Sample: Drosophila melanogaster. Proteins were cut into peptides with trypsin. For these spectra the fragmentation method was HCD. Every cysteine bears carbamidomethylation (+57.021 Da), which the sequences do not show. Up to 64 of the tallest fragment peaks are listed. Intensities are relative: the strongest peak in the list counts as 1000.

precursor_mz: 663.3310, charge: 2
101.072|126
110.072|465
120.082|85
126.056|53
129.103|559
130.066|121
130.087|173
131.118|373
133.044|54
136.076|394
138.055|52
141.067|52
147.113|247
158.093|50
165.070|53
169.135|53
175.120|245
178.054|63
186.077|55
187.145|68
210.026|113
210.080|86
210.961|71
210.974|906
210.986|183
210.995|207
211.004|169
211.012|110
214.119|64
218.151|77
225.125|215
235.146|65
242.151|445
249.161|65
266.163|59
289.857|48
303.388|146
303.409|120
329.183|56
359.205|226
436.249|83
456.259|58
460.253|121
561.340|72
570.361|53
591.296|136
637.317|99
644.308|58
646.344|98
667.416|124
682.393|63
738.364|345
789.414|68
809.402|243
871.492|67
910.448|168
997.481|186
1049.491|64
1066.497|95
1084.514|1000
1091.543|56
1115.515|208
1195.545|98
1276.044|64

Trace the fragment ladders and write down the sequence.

Precursor m/z = 663.3310, charge = 2+, neutral mass = 1324.647 Da.

For the y series, read from the C-terminus and start from water plus a proton (19.018):
y1 175.120: +156.102 = R
y3 359.205: +184.085 = a mass that would fit P + S
y4 460.253: +101.048 = T
y5 591.296: +131.043 = M
y6 738.364: +147.068 = F
y7 809.402: +71.038 = A
y8 910.448: +101.046 = T
y9 997.481: +87.033 = S
y10 1084.514: +87.033 = S
What remains between the final y ion and the whole peptide (MH+)? 241.14 = a mass that would fit L/I + Q

b ladder (N-terminus first), start = proton (1.007):
b2 242.151: +241.144 = a mass that would fit L/I + Q
b3 329.183: +87.032 = S

Result: [241.144]SSTAFMT[184.085]R, incomplete where a mass is shown.

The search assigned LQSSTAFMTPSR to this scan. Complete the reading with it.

Gap 241.144 -> LQ (241.143)
Gap 184.085 -> PS (184.085)
Its calculated mass is 1324.645 Da, and the precursor gives 1324.647.

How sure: 99%
Interpreted peaks:
175.120 y1
359.205 y3
460.253 y4
591.296 y5
738.364 y6
809.402 y7
910.448 y8
997.481 y9
1084.514 y10
242.151 b2
329.183 b3
158.093 y1-NH3
1066.497 y10-H2O
1195.545 y11-NH3
225.125 b2-NH3
101.072 immonium Q
120.082 immonium F